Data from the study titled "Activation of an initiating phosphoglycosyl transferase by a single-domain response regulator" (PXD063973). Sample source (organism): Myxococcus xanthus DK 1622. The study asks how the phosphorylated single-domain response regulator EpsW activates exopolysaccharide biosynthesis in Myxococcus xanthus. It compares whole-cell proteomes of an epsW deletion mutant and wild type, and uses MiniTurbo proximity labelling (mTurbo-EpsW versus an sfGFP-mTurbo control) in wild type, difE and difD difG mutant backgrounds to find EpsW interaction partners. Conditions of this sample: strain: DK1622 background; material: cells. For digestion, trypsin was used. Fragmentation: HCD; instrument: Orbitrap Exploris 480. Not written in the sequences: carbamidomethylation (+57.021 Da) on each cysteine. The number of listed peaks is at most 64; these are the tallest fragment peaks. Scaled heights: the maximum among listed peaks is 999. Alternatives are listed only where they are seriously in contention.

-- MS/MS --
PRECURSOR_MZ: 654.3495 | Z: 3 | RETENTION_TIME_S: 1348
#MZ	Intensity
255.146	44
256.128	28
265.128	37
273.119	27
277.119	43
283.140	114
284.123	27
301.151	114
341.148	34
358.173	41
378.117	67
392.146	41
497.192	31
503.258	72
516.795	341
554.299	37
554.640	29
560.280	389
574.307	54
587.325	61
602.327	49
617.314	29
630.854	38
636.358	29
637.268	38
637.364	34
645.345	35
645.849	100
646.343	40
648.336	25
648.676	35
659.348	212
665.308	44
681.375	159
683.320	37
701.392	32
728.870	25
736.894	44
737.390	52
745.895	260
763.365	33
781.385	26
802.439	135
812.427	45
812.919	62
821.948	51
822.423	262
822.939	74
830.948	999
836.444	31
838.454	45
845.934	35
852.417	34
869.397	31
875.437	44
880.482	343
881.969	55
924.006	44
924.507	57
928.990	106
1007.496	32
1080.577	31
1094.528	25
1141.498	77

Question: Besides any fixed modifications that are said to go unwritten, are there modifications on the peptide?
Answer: No, there is none to report.

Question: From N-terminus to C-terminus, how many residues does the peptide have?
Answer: Length: 17 residues.

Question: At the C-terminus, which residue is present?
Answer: R, that is, arginine.

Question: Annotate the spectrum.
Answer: y8++ at 516.795 | y9++ +D at 574.307 | y10++ +L at 630.854 | y11++ +T at 681.375 | y12++ +E at 745.895 | y13++ +L at 802.439 | y14++ +G at 830.948 | y14+++ at 554.299 | y15++ +V at 880.482 | y15+++ at 587.325 | y16++ +S at 924.006 | b3 +NSV at 301.151 | b4 +G at 358.173 | y12-H2O++ at 736.894 | y12-NH3++ at 737.390 | y14-H2O++ at 821.948 | b3-H2O at 283.140 | b3-NH3 at 284.123 | b4-NH3 at 341.148 | p-NH3+++ at 648.676 | y16++ 13C at 924.507

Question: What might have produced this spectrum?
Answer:
- NSVGLETLDHLTHNVRR (secure, 99%)
Likely also present: NAHSATTWSGQYVGGAEAR/3 at m/z 654.97, with y5 at 503.258 | y6 at 560.280 | y7 at 659.348 | b8 at 869.397 | y10 at 1007.496 | y11 at 1094.528 | b11 at 1141.498